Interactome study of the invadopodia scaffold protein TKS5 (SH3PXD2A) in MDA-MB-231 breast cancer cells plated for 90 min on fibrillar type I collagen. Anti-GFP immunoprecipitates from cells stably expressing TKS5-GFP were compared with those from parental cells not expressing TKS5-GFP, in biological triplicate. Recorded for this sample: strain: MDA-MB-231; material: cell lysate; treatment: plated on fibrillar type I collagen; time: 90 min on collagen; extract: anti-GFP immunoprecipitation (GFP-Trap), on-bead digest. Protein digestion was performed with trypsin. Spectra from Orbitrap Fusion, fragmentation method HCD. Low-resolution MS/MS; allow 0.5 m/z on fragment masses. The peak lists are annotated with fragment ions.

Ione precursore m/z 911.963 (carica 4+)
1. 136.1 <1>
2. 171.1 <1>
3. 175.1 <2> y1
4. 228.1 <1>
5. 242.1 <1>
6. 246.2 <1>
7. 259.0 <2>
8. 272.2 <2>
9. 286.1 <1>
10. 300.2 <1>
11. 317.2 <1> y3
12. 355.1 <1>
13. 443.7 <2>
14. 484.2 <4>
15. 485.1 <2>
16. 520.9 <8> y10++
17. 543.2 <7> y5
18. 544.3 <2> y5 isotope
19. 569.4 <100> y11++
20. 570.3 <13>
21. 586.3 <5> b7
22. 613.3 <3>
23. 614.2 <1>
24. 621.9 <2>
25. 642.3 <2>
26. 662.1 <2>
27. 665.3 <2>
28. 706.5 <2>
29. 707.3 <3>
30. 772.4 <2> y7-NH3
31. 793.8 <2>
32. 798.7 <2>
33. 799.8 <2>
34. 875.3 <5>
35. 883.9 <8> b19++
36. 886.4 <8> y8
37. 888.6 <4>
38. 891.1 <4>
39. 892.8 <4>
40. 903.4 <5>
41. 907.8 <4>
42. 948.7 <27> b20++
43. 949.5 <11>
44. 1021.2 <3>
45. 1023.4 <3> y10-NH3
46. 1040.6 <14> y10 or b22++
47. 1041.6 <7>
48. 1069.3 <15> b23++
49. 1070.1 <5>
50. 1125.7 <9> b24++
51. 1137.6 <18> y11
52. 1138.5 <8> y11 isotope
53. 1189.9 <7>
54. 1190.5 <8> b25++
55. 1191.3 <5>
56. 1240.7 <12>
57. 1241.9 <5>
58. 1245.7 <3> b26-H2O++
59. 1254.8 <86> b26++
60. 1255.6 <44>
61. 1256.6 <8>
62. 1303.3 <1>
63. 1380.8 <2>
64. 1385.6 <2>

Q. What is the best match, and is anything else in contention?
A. LTVGTGGREAGARGEPSGIEPSGLEEPPGPFVPEAAR
How sure: 99%
Close rivals: none found

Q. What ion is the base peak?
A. The signal at m/z 569.4 is annotated y11++: the last 11 residues (PPGPFVPEAAR), charge 2+.